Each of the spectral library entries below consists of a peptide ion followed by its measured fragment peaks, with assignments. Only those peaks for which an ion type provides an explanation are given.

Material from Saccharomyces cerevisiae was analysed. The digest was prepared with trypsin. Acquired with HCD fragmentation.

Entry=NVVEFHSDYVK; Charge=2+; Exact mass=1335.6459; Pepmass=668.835
     peak_mz         Int.   annotation
     129.103            9        y1-18
     130.087            9        y1-17
     136.077            5        imm Y
     147.114           19           y1
     186.125          100           a2
     214.121           54           b2
     229.120            7  internal-VE
     246.183            6           y2
     263.141            5  internal-YV
     313.190           15           b3
     409.249            7           y3
     442.234            6           b4
     448.223            7         y7^2
     503.740            5      y8-18^2
     524.276            4           y4
     562.280           22         y9^2
     611.309           15           y5
     748.369           18           y6
     895.438           24           y7
     928.423            5           b8
    1006.471            5        y8-18
    1024.482           33           y8
    1091.488            6           b9
    1123.551           41           y9
Est. probability: 99%